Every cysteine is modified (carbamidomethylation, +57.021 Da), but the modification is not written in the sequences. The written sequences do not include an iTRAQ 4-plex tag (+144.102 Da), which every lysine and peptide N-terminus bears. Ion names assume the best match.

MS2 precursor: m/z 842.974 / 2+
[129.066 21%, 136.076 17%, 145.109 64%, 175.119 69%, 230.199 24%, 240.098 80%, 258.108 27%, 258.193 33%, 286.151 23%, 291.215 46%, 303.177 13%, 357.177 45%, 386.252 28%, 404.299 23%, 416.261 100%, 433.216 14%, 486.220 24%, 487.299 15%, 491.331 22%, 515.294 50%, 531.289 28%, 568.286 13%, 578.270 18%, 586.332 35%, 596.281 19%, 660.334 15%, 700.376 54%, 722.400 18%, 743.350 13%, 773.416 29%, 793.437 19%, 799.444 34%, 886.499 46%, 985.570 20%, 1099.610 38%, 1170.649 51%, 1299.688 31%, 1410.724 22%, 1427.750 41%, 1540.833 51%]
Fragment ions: y1 = 175.12, y2 = 303.18, y3 = 416.26, y4 = 531.29, y5 = 660.33, y6 = 773.42, y7 = 886.50, y8 = 985.57, y9 = 1099.61, y10 = 1170.65, y11 = 1299.69, y12 = 1427.75, b1 = 258.19, b2 = 386.25, b3 = 515.29, b4 = 586.33, b5 = 700.38, b6 = 799.44, y2-NH3 = 286.15, y12-NH3 = 1410.72, a1 = 230.20, a3 = 487.30, int(QE-H2O) = 240.10, int(QE) = 258.11, int(DIQ) = 357.18, int(EDIQ) = 486.22, intact tag = 145.11
Call: LQEANVLLEDIQR
Certainty: 0.99
PTMs: only the fixed ones; Formula: C70[13C]3H125N20[15N]O24; Theoretical neutral mass: 1683.9277 Da; Cleavages seen: 12 of 12; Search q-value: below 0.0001; Taxon: Mus musculus

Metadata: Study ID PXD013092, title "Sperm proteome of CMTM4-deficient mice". Source species: Mus musculus. Sample details: material: sperm; itraq mix: Cmtm4 knockout and wild type. Proteolysis was carried out with trypsin. Spectrometer: Q Exactive.